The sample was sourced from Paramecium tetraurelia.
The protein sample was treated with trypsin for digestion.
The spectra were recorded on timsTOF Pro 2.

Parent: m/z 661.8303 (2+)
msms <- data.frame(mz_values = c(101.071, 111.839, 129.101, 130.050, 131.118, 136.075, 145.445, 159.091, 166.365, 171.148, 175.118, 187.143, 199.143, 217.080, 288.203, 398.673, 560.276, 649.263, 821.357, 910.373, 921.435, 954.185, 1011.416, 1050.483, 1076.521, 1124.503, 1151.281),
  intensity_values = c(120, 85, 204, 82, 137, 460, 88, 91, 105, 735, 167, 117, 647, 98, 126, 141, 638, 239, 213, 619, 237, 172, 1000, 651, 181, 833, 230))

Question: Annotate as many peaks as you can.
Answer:
ion	m/z
y1	175.118
y5	649.263
y6++	398.673
y7	910.373
y8	1011.416
y9	1124.503
b2	199.143
a2	171.148

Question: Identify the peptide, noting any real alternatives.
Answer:
1. VVLTNFAC[Carbamidomethyl]ENR	99%

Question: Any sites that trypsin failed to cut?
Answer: Missed sites: 0.